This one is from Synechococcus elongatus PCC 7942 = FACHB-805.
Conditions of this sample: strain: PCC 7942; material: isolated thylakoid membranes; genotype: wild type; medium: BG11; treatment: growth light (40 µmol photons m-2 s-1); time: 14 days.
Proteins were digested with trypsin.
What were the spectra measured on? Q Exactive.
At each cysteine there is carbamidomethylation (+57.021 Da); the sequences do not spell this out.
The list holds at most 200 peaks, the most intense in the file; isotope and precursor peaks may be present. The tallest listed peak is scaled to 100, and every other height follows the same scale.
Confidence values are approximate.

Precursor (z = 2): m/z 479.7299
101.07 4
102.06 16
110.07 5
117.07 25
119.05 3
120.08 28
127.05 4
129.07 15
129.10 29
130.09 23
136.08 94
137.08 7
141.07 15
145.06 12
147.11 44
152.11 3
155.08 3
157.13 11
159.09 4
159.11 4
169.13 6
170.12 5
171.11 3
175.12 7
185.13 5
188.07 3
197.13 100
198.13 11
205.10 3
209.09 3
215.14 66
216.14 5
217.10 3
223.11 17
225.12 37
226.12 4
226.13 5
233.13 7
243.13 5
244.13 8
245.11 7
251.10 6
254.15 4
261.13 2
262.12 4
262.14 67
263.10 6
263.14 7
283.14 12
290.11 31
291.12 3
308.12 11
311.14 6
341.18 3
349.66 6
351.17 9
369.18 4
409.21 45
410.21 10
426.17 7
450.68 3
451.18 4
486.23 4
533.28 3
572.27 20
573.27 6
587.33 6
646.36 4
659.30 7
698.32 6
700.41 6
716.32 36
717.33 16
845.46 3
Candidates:
1. ELGSYFDK 0.99
Mods: none
Calculated mass: 957.4444 Da
Precursor mass error: +0.9 ppm
Matched intensity: 73%
Bond coverage: 6 of 7
Measured neutral mass: 957.445 Da
Order taken from the database: E1-L2
Interpreted peaks:
y1 147.11
y2 262.14
y3 409.21
y4 572.27
y5 659.30
y6 716.32
b2 243.13
y1-H2O 129.10
y1-NH3 130.09
y2-H2O 244.13
y2-NH3 245.11
y6-H2O 698.32
y6-H2O++ 349.66
b2-H2O 225.12
b4-H2O 369.18
a1 102.06
a2 215.14
int(GS-CO) 117.07
int(GS-H2O) 127.05
int(GS) 145.06
int(LG) 171.11
int(SY-CO) 223.11
int(SY) 251.10
int(FD) 263.10
int(YF-CO) 283.14
int(GSY-H2O) 290.11
int(GSY) 308.12
int(YF) 311.14
int(YFD) 426.17
immonium F 120.08
immonium Y 136.08
immonium Y M+1 137.08
a2 M+1 216.14
b2-H2O M+1 226.13
y2 M+1 263.14
int(GSY-H2O) M+1 291.12
y3 M+1 410.21
y4 M+1 573.27
y6 M+1 717.33